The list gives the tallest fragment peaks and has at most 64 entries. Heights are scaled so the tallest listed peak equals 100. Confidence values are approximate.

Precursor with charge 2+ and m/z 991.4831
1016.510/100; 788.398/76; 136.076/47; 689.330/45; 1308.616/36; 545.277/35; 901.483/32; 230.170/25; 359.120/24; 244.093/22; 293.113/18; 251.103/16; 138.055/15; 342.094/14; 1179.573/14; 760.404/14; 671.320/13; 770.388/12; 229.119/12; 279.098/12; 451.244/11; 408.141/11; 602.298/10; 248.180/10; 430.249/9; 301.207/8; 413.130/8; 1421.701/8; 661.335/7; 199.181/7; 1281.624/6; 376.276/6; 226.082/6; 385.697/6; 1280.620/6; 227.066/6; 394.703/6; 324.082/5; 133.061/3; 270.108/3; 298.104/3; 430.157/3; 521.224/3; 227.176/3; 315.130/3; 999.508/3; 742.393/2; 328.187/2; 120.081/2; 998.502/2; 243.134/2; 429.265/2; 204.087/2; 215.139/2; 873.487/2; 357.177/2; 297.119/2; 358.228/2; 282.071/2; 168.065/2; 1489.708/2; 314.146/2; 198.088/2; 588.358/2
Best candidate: (tmt)-AEDGSVIDYELIDQDA (confidence 90%)
Mass error: +7.5 ppm
Intensity explained: 84%
Cleavages seen: 11 of 15
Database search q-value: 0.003
Precursor neutral mass: 1980.952 Da
Cleavage: one end was not made by the enzyme
Order taken from the database: I12-A16
Peak assignments:
136.076 imm. Y
199.181 int LI-CO
215.139 int EL-CO
227.176 int LI
229.119 int ID
230.170 tag ion
243.134 int EL
244.093 int DQ
251.103 int DY-CO
279.098 int DY
293.113 int YE
301.207 b1
315.130 y3-H2O
328.187 int VID
357.177 int IDQ
359.120 int DQD
408.141 int DYE
430.157 y4-H2O
430.249 b2
521.224 int IDYE
545.277 b3
602.298 b4
661.335 a5
671.320 b5-H2O
689.330 b5
760.404 a6
770.388 b6-H2O
788.398 b6
873.487 a7
901.483 b7
998.502 b8-H2O
999.508 b8-H2O iso1
1016.510 b8
1179.573 b9
1280.620 a10
1281.624 a10 iso1
1308.616 b10
1421.701 b11

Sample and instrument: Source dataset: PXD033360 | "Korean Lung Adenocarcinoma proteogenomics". Sample: Homo sapiens. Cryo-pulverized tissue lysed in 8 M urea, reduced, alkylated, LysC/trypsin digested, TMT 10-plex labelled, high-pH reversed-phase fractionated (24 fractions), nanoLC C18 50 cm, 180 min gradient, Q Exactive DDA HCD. Sample details: material: lung tissue; clinical group: never-smoker lung adenocarcinoma without EGFR or ALK alteration; extract: tryptic peptides, high-pH reversed-phase fraction, global proteome; fraction: 23. Enzyme: trypsin. Instrument and fragmentation method: Q Exactive, HCD.